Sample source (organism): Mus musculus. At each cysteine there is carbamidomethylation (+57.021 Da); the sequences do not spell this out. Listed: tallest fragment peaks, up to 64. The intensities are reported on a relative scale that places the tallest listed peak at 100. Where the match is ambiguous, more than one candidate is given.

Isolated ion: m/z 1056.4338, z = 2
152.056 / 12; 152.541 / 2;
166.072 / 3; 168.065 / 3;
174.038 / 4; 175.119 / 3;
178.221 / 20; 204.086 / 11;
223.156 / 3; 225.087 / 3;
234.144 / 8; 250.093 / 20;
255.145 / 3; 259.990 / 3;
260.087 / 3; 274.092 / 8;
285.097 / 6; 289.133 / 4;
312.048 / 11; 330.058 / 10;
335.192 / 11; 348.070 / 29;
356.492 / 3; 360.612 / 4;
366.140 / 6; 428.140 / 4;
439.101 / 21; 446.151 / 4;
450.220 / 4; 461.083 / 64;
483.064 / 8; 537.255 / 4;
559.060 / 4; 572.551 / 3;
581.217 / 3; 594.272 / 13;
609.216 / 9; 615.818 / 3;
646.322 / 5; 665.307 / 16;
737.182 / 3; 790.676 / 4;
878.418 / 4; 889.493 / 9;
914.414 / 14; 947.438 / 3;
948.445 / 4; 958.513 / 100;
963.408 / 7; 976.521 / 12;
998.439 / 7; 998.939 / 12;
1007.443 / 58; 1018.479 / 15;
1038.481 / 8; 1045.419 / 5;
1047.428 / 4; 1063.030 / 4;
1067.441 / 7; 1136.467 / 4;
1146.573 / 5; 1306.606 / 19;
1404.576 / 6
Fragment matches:
m/z 234.144: y2
m/z 260.087: int(DSG)
m/z 335.192: y3
m/z 428.140: b5-H2O
m/z 446.151: b5
m/z 450.220: y4
m/z 537.255: y5
m/z 581.217: a6
m/z 594.272: y6
m/z 609.216: b6
m/z 665.307: y7
m/z 878.418: y9
m/z 914.414: y18-H3PO4 2+
m/z 947.438: y10-H3PO4
m/z 948.445: y10-H3PO4 13C
m/z 963.408: y18 2+
m/z 1007.443: prec-H3PO4 2+
m/z 1018.479: y11-H3PO4
m/z 1045.419: y10
m/z 1047.428: prec-H2O 2+
m/z 1067.441: b10
m/z 1136.467: b11-H3PO4
m/z 1146.573: y12-H3PO4
m/z 1306.606: y13-H3PO4
m/z 1404.576: y13
Leading candidate: ADSGDYVCKAS[Phospho]NVAGSDTSK
P(correct): 99%
Calculated monoisotopic mass: 2110.8514 Da; Precursor mass error: +0.8 ppm; Share of listed intensity explained: 35%; Measured neutral mass: 2110.853 Da; Stretches of unproven order: A1-D2, S3-D5, C8-A10, N12-V13, S19-K20